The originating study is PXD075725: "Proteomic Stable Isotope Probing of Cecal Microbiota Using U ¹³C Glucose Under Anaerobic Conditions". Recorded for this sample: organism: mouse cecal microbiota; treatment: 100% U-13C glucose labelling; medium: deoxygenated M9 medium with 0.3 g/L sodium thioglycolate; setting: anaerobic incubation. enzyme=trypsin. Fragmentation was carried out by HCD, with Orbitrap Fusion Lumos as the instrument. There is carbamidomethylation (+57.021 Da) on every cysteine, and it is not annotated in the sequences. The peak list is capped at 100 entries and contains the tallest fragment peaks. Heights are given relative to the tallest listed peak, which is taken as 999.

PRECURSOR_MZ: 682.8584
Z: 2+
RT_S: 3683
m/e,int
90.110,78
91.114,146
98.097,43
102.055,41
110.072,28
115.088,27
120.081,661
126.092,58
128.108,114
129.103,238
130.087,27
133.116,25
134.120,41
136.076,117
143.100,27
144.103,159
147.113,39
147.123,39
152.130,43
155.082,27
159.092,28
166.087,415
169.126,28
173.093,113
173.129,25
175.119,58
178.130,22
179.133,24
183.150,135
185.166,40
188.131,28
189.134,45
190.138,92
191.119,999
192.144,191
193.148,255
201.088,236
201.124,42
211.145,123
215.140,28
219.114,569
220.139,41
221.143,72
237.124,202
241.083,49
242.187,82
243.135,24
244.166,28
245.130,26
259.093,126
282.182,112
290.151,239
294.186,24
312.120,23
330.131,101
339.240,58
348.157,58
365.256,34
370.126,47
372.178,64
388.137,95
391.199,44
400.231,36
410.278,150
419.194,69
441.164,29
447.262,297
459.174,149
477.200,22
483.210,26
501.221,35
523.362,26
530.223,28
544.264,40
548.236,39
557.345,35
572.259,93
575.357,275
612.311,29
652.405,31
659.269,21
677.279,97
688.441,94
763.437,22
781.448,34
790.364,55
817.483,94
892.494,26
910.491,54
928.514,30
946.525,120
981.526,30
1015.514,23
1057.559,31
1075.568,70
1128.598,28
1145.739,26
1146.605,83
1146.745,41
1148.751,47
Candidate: AFAEEEIKPIAF (confident, 99%)
Mods: none
Mass error: -0.1 ppm
Share of listed intensity explained: 68%
Peak identities: 102.06 is Imm-E | 120.08 is Imm-F | 166.09 is y1 | 173.09 is int(AE-CO) | 183.15 is int(PI-CO) | 191.12 is a2 | 201.09 is int(AE) | 211.15 is int(PI) | 215.14 is int(EI-CO) | 219.11 is b2 | 237.12 is y2 | 241.08 is int(EE-H2O) | 242.19 is int(IK) | 243.14 is int(EI) | 259.09 is int(EE) | 282.18 is int(PIA) | 290.15 is b3 | 312.12 is int(AEE-H2O) | 330.13 is int(AEE) | 339.24 is int(IKP) | 348.16 is int(FAE) | 370.13 is int(EEE-H2O) | 372.18 is int(EEI) | 388.14 is int(EEE) | 391.20 is a4 | 410.28 is int(KPIA) | 419.19 is b4 | 447.26 is y4 | 459.17 is int(AEEE) | 477.20 is int(FAEE) | 501.22 is int(EEEI) | 530.22 is b5-H2O | 548.24 is b5 | 575.36 is y5 | 659.27 is b6-H2O | 677.28 is b6 | 688.44 is y6 | 790.36 is b7 | 817.48 is y7 | 928.51 is y8-H2O | 946.53 is y8 | 1015.51 is b9 | 1057.56 is y9-H2O | 1075.57 is y9 | 1128.60 is b10 | 1146.61 is y10